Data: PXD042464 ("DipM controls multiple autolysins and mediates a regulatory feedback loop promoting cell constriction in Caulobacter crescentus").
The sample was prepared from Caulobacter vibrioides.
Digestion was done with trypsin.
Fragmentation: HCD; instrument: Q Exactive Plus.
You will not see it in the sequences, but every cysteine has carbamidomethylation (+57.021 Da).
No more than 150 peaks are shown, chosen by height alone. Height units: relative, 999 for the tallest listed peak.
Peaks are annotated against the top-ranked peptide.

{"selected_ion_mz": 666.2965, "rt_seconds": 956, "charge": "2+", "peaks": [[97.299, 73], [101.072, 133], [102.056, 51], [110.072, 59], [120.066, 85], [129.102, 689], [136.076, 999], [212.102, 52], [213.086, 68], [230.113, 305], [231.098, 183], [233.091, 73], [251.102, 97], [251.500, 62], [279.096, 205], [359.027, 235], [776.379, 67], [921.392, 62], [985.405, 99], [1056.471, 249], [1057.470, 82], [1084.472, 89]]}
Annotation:
m/z 120.066: y1 +T
m/z 776.379: y7
m/z 279.096: b2 +YD
m/z 985.405: b8
m/z 1084.472: b9 +V
m/z 102.056: y1-H2O
m/z 230.113: y2-H2O
m/z 231.098: y2-NH3
m/z 251.102: a2
m/z 1056.471: a9
m/z 101.072: Q immonium
m/z 136.076: Y immonium
m/z 1057.470: a9 13C
Shortlist:
* YDYNDRGTVQT, almost certain
Modifications: none
Chemical formula: C56H82N16O22
Explained intensity: 66%
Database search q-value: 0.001
From protein: Acylamino-acid-releasing enzyme (CCNA_03839, A0A0H3CEH6)
Measured neutral mass: 1330.578 Da
Peptide ends: one end was not made by the enzyme